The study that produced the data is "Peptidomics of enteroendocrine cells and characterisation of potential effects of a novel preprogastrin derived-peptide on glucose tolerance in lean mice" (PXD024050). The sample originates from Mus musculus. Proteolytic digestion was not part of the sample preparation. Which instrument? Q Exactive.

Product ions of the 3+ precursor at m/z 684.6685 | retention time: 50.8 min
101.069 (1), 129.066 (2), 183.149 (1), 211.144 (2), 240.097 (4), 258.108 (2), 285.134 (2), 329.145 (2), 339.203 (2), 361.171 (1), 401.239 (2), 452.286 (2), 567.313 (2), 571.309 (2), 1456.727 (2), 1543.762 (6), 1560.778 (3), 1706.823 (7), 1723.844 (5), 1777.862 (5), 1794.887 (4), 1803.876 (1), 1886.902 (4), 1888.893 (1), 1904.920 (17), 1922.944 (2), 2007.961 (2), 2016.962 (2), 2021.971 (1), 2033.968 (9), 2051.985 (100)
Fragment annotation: 1560.778 = y13, 1723.844 = y14, 1794.887 = y15, 1922.944 = y16, 258.108 = b2, 329.145 = b3, 1886.902 = b16, 1456.727 = y12-NH3, 1543.762 = y13-NH3, 1706.823 = y14-NH3, 1777.862 = y15-NH3, 1904.920 = y16-H2O, 240.097 = b2-H2O, 2051.985 = precursor
Candidates: {"[Acetyl]-SQAYSSSQRVSSYRRTF": "90%"}
Mods: acetylation on the N-terminus; Chemical formula: C87H134N28O30; Monoisotopic mass: 2050.9821 Da; Precursor mass error: +0.8 ppm; Share of listed intensity explained: 82%; Bond coverage: 5 of 16; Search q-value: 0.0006; From protein: Desmin (Des, P31001); Location: 2-18; Stretches of unproven order: S5-T16